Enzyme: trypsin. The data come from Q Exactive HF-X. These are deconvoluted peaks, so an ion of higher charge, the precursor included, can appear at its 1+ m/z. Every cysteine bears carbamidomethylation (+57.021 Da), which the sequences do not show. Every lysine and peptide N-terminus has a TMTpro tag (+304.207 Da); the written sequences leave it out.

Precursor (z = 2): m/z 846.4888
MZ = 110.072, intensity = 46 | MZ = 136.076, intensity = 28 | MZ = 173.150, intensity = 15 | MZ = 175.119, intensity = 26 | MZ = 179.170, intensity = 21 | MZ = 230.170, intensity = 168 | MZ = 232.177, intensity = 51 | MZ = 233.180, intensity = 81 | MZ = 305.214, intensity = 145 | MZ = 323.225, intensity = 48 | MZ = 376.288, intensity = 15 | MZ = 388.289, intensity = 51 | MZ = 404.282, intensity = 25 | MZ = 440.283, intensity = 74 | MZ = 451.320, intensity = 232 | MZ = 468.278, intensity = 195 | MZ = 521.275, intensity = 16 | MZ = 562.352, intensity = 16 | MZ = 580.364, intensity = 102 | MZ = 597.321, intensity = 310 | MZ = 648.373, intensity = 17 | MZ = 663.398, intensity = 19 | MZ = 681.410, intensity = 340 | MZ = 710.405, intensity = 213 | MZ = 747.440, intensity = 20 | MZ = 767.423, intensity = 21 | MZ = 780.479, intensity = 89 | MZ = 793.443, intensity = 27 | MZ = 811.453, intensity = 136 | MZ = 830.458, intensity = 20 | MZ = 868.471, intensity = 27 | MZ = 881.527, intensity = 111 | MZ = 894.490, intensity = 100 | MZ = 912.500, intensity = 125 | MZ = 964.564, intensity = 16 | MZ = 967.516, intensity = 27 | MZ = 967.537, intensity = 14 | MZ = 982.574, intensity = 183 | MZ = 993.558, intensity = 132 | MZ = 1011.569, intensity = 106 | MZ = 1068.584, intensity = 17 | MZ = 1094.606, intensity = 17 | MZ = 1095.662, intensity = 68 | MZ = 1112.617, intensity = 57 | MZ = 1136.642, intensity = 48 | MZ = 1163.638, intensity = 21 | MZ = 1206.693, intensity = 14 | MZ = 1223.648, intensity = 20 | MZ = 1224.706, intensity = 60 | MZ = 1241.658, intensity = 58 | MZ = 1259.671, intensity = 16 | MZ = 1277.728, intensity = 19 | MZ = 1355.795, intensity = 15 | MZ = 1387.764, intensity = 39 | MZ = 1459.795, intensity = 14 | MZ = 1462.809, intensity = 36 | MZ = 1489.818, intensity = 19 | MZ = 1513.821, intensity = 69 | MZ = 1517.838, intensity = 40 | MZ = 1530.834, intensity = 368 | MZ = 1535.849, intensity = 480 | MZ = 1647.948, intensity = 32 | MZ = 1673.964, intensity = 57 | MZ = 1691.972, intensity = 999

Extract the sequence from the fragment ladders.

Precursor neutral mass is 1690.963 Da (m/z 846.4888, charge state 2+).

y ladder, read from the C-terminal end, beginning with water plus a proton (19.018):
y1 451.320: +432.302 = K(+304.21)
y2 580.364: +129.044 = E
y3 681.410: +101.046 = T
y4 780.479: +99.069 = V
y5 881.527: +101.048 = T
y6 982.574: +101.047 = T
y7 1095.662: +113.088 = L/I
y8 1224.706: +129.044 = E
From the final y ion to the full peptide (MH+): 467.26 = Y with the terminal +304.21

Take a proton (1.007) as the start and read the b series from the N-terminus:
b1 468.278: +467.271 = Y with the terminal +304.21
b2 597.321: +129.043 = E
b3 710.405: +113.084 = L/I
b4 811.453: +101.048 = T
b5 912.500: +101.047 = T
b6 1011.569: +99.069 = V
b7 1112.617: +101.048 = T
b8 1241.658: +129.041 = E
Delta mass, final b ion to full peptide (MH+ minus water): 432.30 = K(+304.21)

Match: YEITTVTEK, calculated mass 1690.964 Da. Caveat: nothing in these steps tells L from I.

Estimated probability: 99%
Interpreted peaks:
imm(Y)	136.08
tag ion	305.21
a1	440.28
y1	451.32
b1	468.28
y2-H2O	562.35
y2	580.36
b2	597.32
y3-H2O	663.40
y3	681.41
b3	710.41
y4	780.48
b4-H2O	793.44
b4	811.45
y5	881.53
b5-H2O	894.49
b5	912.50
y6-H2O	964.56
y6	982.57
b6-H2O	993.56
b6	1011.57
b7-H2O	1094.61
y7	1095.66
b7	1112.62
y8-H2O	1206.69
b8-H2O	1223.65
y8	1224.71
b8	1241.66
prec	1691.97